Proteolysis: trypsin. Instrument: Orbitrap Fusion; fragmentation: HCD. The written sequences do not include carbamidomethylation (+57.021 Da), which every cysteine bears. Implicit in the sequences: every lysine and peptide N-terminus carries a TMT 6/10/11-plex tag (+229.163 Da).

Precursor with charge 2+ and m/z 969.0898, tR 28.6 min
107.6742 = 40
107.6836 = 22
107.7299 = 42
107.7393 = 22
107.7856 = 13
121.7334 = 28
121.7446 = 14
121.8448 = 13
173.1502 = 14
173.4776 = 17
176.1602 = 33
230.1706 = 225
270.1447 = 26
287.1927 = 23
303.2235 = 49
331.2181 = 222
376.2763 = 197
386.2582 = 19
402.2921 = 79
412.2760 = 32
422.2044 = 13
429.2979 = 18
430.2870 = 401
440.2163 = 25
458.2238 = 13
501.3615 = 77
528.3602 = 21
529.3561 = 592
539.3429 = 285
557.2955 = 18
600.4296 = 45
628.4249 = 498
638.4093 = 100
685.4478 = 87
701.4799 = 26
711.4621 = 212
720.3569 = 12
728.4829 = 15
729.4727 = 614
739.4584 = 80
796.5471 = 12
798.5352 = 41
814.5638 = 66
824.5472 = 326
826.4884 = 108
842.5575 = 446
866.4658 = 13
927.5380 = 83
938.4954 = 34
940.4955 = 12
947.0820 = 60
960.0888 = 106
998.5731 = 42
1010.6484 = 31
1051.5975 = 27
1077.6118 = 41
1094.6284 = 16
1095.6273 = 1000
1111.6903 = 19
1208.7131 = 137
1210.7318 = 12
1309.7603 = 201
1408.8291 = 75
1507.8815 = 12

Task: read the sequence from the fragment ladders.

Precursor at m/z 969.0898 and 2+, hence neutral mass 1936.165 Da.

The y series is read from the C-terminus and starts from water plus a proton (19.018):
y1 376.2763: +357.2585 = K(+229.16)
y2 539.3429: +163.0666 = Y
y3 638.4093: +99.0664 = V
y4 739.4584: +101.0491 = T
y5 826.4884: +87.0300 = S
y6 927.5380: +101.0496 = T
y7 998.5731: +71.0351 = A
y8 1095.6273: +97.0542 = P
y9 1208.7131: +113.0858 = L/I
y10 1309.7603: +101.0472 = T
y11 1408.8291: +99.0688 = V
Gap between the last y ion and the whole peptide (MH+): 528.34 = maybe L/I + W, after taking off the terminal +229.16; order not shown

The b ions, taken from the N-terminus, build up from a proton (1.007):
b1 331.2181: +330.2108 = T with the terminal +229.16
b2 430.2870: +99.0689 = V
b3 529.3561: +99.0691 = V
b4 628.4249: +99.0688 = V
b5 729.4727: +101.0478 = T
b6 842.5575: +113.0848 = L/I
b8 1010.6484: +168.0909 = maybe A + P; order not shown
b9 1111.6903: +101.0419 = T

TVVVTLPATSTVYK, calculated mass 1936.165 Da, is the peptide that was matched. Caveat: nothing in these steps tells L from I.

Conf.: 99%
Fragment matches:
230.17 whole tag
270.14 int. PAT
303.22 a1
331.22 b1
376.28 y1
402.29 a2
412.28 b2-H2O
430.29 b2
458.22 int. PATST
501.36 a3
529.36 b3
539.34 y2
557.30 int. PATSTV
600.43 a4
628.42 b4
638.41 y3
701.48 a5
711.46 b5-H2O
729.47 b5
739.46 y4
814.56 a6
824.55 b6-H2O
826.49 y5
842.56 b6
927.54 y6
960.09 p-H2O++
998.57 y7
1010.65 b8
1077.61 y8-H2O
1095.63 y8
1111.69 b9
1208.71 y9
1309.76 y10
1408.83 y11